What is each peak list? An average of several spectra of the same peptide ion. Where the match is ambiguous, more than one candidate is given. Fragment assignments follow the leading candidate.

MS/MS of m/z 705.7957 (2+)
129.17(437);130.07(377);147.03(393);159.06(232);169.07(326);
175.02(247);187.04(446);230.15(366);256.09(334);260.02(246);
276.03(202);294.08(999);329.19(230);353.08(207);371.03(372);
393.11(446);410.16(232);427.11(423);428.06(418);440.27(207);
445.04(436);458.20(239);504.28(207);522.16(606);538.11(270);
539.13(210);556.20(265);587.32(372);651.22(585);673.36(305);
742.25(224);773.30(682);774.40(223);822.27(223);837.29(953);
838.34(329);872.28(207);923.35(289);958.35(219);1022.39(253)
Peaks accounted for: 147.03 (y1); 169.07 (b2-H2O); 187.04 (b2); 256.09 (b3-H2O); 276.03 (y2-H2O); 294.08 (y2); 371.03 (b4-H2O); 393.11 (y3); 410.16 (y6-H2O^2+); 522.16 (y4); 556.20 (b6-H2O); 651.22 (y5); 742.25 (b7-H2O); 837.29 (y6); 838.34 (y6 isotope); 872.28 (b8-NH3); 1022.39 (y8)
First choice: EGSDGQWEEVM[Oxidation]K [0.99]
Mods: oxidation on M11

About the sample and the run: organism=Zea mays. For these spectra the fragmentation method was HCD. MS2 resolution: low (0.5 m/z tolerance).